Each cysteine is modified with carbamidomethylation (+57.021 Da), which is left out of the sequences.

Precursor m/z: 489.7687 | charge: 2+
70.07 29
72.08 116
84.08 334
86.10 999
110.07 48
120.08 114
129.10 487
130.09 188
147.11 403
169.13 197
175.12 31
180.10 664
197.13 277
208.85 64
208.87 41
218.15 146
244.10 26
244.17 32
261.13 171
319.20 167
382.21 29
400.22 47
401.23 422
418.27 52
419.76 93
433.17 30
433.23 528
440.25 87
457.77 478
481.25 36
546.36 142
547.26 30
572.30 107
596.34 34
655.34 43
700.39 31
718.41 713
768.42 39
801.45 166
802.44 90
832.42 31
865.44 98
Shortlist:
1. LM[Oxidation]GDKVTAK [0.99]
Elemental formula: C41H75N11O14S
Theoretical neutral mass: 977.5216 Da
Precursor error: +1.3 ppm
Bond coverage: 7 of 8
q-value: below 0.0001
Measured neutral mass: 977.523 Da
Stretches of unproven order: G3-D4
Annotation:
72.08 → immonium V
84.08 → immonium K-NH3
86.10 → immonium L/I
129.10 → y1-H2O
130.09 → y1-NH3
147.11 → y1
197.13 → b2-CH4SO
218.15 → y2
261.13 → b2
319.20 → y3
401.23 → y8-CH4SO++
418.27 → y4
433.17 → b4
433.23 → y8++
457.77 → p-CH4SO++
481.25 → p-NH3++
546.36 → y5
596.34 → b6-CH4SO
700.39 → y7-H2O
718.41 → y7
768.42 → b8-CH4SO
801.45 → y8-CH4SO
832.42 → b8
865.44 → y8

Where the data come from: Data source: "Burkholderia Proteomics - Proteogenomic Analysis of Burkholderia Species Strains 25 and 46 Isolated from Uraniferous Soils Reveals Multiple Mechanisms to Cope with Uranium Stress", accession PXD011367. The origin of the sample is Burkholderia sp. H5.7(2011). Protease: trypsin. Instrument: Q Exactive.